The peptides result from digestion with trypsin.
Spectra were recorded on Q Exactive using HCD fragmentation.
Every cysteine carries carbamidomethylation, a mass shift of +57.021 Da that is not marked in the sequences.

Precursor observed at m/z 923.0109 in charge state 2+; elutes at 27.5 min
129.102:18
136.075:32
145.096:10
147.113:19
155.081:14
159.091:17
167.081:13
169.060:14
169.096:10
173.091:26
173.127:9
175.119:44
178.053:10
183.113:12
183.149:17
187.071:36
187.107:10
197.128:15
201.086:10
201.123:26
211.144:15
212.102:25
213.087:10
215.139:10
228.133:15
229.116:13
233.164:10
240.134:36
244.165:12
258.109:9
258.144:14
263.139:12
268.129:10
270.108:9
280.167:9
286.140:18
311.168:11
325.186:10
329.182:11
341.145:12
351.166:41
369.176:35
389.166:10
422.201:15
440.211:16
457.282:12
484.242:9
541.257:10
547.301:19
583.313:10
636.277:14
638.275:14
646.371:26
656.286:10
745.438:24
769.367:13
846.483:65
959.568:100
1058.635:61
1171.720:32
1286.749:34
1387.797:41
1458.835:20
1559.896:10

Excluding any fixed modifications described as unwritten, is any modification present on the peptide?
No, nothing to report.

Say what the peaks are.
y8: 959.568
y7: 846.483
y9: 1058.635
y1: 175.119
y12: 1387.797
b2: 187.071
b4-H2O: 369.176
y11: 1286.749
y10: 1171.720
int VT: 201.123
y5: 646.371
int TA: 173.091
y6: 745.438
y13: 1458.835
y4: 547.301
b3: 286.140
b5-H2O: 440.211
int VQ: 228.133
int LT-H2O: 197.128
int TA-H2O: 155.081
a3: 258.144
b2-H2O: 169.060
b8-H2O: 769.367
int DL: 229.116
int VT-H2O: 183.113
int GVTA: 329.182
b7-H2O: 656.286
int LT: 215.139
b3-H2O: 268.129
b6-H2O: 541.257
int TA-CO: 145.096
int TATD: 389.166
int VT-CO: 173.127

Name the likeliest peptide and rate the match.
EGVTATDLVLTVVQMLR
P(correct): 0.99

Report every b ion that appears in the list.
b2 and b3.

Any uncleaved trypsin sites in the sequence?
The peptide contains none.